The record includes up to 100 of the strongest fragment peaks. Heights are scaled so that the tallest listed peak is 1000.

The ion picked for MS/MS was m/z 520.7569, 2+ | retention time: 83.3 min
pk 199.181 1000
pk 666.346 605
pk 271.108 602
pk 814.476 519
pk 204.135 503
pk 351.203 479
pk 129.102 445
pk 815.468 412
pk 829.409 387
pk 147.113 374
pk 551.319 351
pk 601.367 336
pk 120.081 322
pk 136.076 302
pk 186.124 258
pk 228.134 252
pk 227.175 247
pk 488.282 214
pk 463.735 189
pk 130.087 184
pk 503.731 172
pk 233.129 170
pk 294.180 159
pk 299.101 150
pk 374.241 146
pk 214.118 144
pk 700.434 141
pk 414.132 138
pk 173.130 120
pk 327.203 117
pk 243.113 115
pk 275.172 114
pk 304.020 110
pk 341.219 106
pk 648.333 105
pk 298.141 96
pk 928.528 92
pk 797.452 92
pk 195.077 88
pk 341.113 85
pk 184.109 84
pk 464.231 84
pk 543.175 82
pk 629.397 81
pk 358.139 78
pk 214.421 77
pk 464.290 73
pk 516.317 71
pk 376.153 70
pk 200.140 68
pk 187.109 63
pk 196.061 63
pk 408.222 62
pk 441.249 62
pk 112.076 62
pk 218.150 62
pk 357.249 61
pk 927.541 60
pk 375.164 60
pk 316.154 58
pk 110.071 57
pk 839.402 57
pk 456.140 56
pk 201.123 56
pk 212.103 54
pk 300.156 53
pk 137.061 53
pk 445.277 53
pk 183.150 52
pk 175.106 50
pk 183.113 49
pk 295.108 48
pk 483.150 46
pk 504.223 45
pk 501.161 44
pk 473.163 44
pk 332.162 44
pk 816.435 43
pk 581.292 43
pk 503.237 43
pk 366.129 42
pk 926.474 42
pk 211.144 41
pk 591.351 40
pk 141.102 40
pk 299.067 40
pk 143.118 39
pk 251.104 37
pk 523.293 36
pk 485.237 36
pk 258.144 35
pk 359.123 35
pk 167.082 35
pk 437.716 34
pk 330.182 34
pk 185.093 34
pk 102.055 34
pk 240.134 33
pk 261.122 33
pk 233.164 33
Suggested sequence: NPYDSLFGK
Confidence: 99%
Modifications: none; Monoisotopic mass: 1039.4975 Da; Share of listed intensity explained: 38%; Source protein: ABC transporter substrate binding protein (HCBAA847_2357, A0AAI8ML67); Stretches of unproven order: none
Fragment matches: 666.346 [y6]; 204.135 [y2]; 351.203 [y3]; 129.102 [y1-H2O]; 829.409 [y7]; 147.113 [y1]; 551.319 [y5]; 120.081 [immonium F]; 136.076 [immonium Y]; 186.124 [y2-H2O]; 463.735 [y8²⁺]; 130.087 [y1-NH3]; 648.333 [y6-H2O]; 195.077 [b2-NH3]; 184.109 [a2]; 358.139 [b3-NH3]; 464.290 [y4]; 376.153 [int PYD]; 187.109 [y2-NH3]; 375.164 [b3]; 212.103 [b2]; 473.163 [b4-NH3]; 366.129 [int YDS]

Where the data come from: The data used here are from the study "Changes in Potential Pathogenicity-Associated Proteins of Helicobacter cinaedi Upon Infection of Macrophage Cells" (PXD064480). Organism: Helicobacter cinaedi CCUG 18818 = ATCC BAA-847. Sample conditions: strain: ATCC BAA-847. For digestion, trypsin was used. The measurements were made on Q Exactive HF.